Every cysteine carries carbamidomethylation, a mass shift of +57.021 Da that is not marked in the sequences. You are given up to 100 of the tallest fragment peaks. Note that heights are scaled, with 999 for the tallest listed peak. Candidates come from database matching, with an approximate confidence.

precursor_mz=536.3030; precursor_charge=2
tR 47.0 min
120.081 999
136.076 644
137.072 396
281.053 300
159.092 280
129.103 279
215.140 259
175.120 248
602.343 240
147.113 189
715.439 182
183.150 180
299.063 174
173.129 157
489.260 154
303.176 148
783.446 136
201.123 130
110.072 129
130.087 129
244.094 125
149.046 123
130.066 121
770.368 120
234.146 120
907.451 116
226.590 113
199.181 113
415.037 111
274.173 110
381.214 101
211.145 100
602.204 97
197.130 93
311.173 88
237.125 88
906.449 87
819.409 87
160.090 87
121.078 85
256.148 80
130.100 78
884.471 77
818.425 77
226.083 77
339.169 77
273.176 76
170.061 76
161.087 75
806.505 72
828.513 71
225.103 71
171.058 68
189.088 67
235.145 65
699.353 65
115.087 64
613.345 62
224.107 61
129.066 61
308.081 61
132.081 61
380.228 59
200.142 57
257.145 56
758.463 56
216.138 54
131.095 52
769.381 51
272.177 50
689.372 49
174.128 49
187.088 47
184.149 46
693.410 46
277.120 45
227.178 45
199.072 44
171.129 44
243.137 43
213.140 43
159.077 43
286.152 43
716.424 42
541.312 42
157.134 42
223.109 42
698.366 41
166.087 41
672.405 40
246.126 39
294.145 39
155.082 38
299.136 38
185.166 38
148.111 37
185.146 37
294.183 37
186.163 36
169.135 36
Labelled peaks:
y1 +R 175.120
y2 +Q 303.176
y3 +W 489.260
y4 +L 602.343
y6 +IL 828.513
b2 +EN 244.094
y2-NH3 286.152
b2-H2O 226.083
b3-H2O 339.169
immonium W 159.092
Leading candidate: ENILLWQR (0.99)
Modifications: none
Chemical formula: C49H78N14O13
Theoretical neutral mass: 1070.5873 Da
Precursor mass error: +3.9 ppm
Cleavages seen: 5 of 7

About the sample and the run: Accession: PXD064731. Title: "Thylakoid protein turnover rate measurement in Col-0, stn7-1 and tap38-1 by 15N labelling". The material is from Arabidopsis thaliana. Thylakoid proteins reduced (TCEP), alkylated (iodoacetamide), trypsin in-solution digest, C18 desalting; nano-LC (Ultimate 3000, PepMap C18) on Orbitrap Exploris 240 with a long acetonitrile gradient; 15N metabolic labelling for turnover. Experimental condition: strain: Col-0; genotype: wild type; treatment: 15N metabolic labelling. Proteins were proteolysed with trypsin. Mass spectrometer: Orbitrap Exploris 240. Fragmentation method: HCD.